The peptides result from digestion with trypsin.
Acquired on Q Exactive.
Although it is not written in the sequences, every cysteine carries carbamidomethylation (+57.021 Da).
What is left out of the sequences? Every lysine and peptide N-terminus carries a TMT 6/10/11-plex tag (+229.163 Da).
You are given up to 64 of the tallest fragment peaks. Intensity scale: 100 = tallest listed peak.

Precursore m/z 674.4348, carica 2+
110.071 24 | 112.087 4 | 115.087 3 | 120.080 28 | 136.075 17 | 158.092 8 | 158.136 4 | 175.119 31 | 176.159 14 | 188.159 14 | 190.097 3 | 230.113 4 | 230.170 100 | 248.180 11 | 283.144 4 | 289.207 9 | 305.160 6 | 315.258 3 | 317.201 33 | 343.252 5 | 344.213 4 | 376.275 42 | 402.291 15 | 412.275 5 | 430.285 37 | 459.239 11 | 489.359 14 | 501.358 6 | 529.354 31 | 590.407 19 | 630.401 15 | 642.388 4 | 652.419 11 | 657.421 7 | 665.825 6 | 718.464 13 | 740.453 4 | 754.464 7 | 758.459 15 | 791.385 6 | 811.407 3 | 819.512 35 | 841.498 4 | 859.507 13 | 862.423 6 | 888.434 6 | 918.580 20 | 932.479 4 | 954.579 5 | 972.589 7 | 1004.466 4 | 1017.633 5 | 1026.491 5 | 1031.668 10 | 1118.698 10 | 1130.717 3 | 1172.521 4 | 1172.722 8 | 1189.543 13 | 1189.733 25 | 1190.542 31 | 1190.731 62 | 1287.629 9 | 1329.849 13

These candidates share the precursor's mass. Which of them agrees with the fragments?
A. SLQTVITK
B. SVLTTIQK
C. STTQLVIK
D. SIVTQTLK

(D)

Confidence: secure
Matched peaks: y1 +K 376.275, y2 +L 489.359, y3 +T 590.407, y4 +Q 718.464, y5 +T 819.512, y6 +V 918.580, y7 +I 1031.668, b1 +S 317.201, b2 +I 430.285, b3 +V 529.354, b4 +T 630.401, b5 +Q 758.459, b6 +T 859.507, b7 +L 972.589, b2-H2O 412.275, b5-H2O 740.453, b6-H2O 841.498, b7-H2O 954.579, a1 289.207, a2 402.291, a3 501.358, whole tag 230.170